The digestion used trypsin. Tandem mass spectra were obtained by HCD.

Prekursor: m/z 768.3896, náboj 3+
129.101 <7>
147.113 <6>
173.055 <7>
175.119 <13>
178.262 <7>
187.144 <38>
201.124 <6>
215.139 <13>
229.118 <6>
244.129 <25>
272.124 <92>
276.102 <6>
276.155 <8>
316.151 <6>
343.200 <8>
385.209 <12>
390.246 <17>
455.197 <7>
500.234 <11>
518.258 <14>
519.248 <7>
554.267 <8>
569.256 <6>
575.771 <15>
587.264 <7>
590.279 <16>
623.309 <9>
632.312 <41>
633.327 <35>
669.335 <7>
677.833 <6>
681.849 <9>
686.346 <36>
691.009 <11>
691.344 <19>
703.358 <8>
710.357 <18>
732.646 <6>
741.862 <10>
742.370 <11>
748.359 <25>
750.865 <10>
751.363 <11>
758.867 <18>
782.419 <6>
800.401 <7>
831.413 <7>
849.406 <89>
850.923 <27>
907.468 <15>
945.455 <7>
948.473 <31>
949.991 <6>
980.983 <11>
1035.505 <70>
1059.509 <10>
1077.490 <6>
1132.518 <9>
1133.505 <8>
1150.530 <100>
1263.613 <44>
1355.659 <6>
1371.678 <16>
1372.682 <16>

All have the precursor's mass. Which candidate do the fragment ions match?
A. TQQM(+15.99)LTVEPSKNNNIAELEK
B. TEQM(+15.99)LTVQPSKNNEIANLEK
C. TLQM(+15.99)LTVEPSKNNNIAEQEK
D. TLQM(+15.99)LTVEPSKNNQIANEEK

Choose D, TLQM(+15.99)LTVEPSKNNQIANEEK. b and y ion matches: 2 for A, 2 for B, 14 for C and 18 for D.

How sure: 99%
Fragment assignments: 147.11 y1, 276.16 y2, 519.25 y4, 590.28 y5, 703.36 y6, 831.41 y7, 945.46 y8, 1059.51 y9, 1371.68 y12, 686.35 y12++, 750.87 y13++, 800.40 y14++, 850.92 y15++, 907.47 y16++, 980.98 y17++, 215.14 b2, 343.20 b3, 949.99 b17++, 129.10 y1-H2O, 677.83 y12-NH3++, 741.86 y13-H2O++, 187.14 a2, 669.34 int(PSKNNQ), 742.37 y13-H2O++ M+1, 751.36 y13++ M+1, 1372.68 y12 M+1